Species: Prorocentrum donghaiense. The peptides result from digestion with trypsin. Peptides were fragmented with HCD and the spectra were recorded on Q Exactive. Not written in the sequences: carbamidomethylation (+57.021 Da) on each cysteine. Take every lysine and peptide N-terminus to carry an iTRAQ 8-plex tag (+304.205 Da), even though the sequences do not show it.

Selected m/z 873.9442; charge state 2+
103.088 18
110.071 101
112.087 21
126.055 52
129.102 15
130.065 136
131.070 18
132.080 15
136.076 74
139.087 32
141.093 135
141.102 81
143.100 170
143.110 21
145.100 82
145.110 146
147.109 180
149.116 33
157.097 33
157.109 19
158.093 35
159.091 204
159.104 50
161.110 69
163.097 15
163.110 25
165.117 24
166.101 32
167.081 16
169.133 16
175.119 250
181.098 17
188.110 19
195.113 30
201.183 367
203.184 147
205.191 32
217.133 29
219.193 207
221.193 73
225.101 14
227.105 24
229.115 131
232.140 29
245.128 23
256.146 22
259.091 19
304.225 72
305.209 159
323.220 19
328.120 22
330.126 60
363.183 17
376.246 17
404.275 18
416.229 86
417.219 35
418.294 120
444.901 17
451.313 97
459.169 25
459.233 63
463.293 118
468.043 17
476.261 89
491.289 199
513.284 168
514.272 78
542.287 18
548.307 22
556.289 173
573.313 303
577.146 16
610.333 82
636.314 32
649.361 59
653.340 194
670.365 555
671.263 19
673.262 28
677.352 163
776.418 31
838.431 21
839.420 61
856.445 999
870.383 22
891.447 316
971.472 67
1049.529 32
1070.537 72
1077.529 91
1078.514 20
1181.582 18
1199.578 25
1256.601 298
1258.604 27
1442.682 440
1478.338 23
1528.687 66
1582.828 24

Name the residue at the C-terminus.
Arginine (R).

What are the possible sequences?
WGEVDWPPPFGR [confident]

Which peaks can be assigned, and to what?
175.12 is y1; 232.14 is y2; 476.26 is y4; 573.31 is y5; 670.37 is y6; 856.45 is y7; 971.47 is y8; 1070.54 is y9; 1199.58 is y10; 1256.60 is y11; 491.29 is b1; 548.31 is b2; 677.35 is b3; 776.42 is b4; 891.45 is b5; 1077.53 is b6; 157.11 is y1-H2O; 158.09 is y1-NH3; 459.23 is y4-NH3; 556.29 is y5-NH3; 653.34 is y6-NH3; 839.42 is y7-NH3; 1181.58 is y10-H2O; 463.29 is a1; 649.36 is a3; 1049.53 is a6; 195.11 is int. PP; 217.13 is int. PF-CO; 229.12 is int. EV; 245.13 is int. PF; 112.09 is immonium R-NH3; 159.09 is immonium W; 305.21 is intact tag

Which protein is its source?
ATP citrate synthase (PCOR1329_LOCUS57605, A0ABN9VFQ7, Prorocentrum cordatum), residues 243 to 254; it is shared, with other genes numbering 2.